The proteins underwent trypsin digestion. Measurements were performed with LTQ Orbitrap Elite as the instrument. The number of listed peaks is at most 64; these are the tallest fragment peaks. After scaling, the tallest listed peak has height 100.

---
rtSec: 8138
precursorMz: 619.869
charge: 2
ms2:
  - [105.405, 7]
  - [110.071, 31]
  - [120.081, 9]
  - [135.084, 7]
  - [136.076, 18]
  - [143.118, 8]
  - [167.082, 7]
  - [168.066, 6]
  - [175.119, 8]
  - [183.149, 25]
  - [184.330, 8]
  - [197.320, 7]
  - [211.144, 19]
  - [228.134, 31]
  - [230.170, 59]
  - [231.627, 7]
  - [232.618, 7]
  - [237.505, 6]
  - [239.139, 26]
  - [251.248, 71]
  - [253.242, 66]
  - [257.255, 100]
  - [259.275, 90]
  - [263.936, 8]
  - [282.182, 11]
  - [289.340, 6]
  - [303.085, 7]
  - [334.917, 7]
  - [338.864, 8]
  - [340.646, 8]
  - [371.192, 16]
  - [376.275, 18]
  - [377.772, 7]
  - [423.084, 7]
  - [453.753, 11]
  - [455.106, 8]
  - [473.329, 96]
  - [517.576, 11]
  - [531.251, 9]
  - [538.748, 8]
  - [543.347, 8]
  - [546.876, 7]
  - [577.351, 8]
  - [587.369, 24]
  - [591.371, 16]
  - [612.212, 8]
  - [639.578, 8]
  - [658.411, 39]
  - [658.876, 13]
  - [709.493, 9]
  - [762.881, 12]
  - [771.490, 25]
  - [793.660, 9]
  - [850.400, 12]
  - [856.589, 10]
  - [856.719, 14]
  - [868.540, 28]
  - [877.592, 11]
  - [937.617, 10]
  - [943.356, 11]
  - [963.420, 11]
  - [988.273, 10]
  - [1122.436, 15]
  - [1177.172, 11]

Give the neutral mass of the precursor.
1237.723 Da, i.e. (m/z − 1.00728) × 2.

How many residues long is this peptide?
9 residues.

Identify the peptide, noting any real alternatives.
[+42.0106]-TLNPLANPK[+229.1629] (confidence 0.99)

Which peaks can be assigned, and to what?
230.170 tag ion | 239.139 b2-H2O | 282.182 internal PLA | 371.192 b3 | 376.275 y1 | 473.329 y2 | 587.369 y3 | 658.411 y4 | 771.490 y5 | 868.540 y6

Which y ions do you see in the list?
y1, y2, y3, y4, y5 and y6.